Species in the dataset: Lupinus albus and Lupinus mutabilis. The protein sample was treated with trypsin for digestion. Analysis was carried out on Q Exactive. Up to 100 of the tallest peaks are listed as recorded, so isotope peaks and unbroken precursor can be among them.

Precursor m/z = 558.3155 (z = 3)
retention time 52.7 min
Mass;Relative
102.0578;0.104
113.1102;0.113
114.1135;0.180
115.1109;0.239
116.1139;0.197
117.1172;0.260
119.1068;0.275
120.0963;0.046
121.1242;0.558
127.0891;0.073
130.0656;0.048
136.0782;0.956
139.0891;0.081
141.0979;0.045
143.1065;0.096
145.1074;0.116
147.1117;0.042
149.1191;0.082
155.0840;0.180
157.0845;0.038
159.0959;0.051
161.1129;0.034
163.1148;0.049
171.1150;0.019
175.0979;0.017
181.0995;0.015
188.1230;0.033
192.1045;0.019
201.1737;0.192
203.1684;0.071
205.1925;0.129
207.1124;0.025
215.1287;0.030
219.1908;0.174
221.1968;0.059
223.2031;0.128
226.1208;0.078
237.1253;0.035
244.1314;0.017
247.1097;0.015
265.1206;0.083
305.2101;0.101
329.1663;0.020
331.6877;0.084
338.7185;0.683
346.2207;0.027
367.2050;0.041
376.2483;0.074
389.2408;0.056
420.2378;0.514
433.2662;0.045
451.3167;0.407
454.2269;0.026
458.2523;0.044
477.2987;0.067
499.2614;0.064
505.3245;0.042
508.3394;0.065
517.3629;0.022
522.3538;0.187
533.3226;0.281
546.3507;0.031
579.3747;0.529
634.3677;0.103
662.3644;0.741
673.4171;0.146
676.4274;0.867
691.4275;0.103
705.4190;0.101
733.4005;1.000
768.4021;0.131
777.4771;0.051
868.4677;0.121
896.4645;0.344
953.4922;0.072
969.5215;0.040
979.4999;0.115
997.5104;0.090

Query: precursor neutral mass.
Mass (neutral) 1671.925 Da, computed as (m/z − 1.00728) × 3.

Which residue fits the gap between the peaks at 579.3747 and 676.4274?
The gap equals 97.0527 and corresponds to proline (P), which has a residue mass of 97.0528.

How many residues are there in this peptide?
10 residues in total.

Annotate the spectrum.
y1 at 451.3167, y2 at 522.3538, y3 at 579.3747, y4 at 676.4274, y4++ at 338.7185, y5 at 777.4771, y5++ at 389.2408, b1 at 420.2378, b2 at 533.3226, b3 at 662.3644, b4 at 733.4005, b5 at 896.4645, b6 at 997.5104, b6-H2O at 979.4999, a2 at 505.3245, a3 at 634.3677, a5 at 868.4677, a6 at 969.5215, cleaved tag at 305.2101, tag reporter at 113.1102, tag reporter at 114.1135, tag reporter at 115.1109, tag reporter at 116.1139, tag reporter at 117.1172, tag reporter at 119.1068

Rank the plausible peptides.
1) (itraq8)-DIEAYTPGAK(itraq8)	confident, 99%

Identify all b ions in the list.
b1, b2, b3, b4, b5 and b6.

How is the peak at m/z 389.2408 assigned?
m/z: 389.2408 | Ion: y5++ | Description: the last 5 residues (TPGAK), charge 2+